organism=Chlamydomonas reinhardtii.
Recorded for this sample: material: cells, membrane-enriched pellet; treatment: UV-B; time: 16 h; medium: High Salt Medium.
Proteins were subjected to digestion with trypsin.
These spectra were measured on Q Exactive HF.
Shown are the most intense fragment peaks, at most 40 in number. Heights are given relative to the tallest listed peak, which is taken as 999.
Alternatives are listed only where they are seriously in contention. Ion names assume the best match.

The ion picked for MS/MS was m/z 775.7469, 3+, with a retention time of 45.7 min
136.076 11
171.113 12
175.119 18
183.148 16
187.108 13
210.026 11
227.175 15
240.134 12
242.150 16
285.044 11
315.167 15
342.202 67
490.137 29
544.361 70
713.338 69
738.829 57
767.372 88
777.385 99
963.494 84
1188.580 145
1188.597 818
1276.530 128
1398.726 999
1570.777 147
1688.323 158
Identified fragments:
y12 1398.726
y10 1188.580
y14-NH3(2+) 777.385
y4 544.361
b3 342.202
y1 175.119
int. LQ 242.150
int. VGSA 315.167
b2 227.175
int. AV 171.113
Match: LIDVGSAVATPLPTSDEDKLQR (prob. 90%)
PTMs: none
Theoretical neutral mass: 2324.2224 Da
Intensity explained: 47%
Cleavages seen: 6 of 21
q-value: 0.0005
Source protein: Corrinoid adenosyltransferase MMAB (CHLRE_01g005850v5, A0A2K3E513)
Protein positions: 64-85
Neutral mass: 2324.219 Da
Order taken from the database: V4-T10, P11-L12, P13-D18, K19-Q21